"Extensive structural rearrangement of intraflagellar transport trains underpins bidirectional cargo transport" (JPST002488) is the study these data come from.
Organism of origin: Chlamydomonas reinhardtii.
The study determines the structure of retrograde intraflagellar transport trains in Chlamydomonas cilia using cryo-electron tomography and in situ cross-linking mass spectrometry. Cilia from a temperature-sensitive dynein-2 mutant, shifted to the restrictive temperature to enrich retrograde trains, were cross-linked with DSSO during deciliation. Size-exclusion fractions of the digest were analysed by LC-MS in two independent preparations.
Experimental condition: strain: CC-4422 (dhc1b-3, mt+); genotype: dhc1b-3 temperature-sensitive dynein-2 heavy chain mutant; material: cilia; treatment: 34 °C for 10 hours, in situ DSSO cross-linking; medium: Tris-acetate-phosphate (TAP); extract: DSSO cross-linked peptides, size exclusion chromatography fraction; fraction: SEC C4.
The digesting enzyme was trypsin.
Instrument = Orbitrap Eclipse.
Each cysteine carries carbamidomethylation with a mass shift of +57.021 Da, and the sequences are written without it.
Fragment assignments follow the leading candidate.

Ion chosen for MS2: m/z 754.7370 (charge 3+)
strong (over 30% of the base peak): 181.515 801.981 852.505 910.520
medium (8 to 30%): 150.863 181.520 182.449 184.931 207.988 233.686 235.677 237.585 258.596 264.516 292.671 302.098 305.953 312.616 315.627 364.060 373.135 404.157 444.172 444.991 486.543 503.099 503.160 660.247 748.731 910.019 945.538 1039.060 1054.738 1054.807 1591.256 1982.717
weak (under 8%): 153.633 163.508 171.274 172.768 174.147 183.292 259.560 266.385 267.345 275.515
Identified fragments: y14^2+ at 801.981; y15^2+ at 852.505; y16^2+ at 910.019; y17^2+ at 945.538; b3 at 302.098; b4 at 373.135; b5 at 444.172; b7 at 660.247; precursor-H2O^3+ at 748.731; y16^2+ iso1 at 910.520
Peptide: ADDAADTPPRPPETTLLQIIK
P(correct): 0.90
Molecular formula: C99H164N26O34 | Precursor mass error: -0.5 ppm | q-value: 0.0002 | Protein's organism: Chlamydomonas reinhardtii | Order not fixed by the main ion series: A1-D3, P8-K21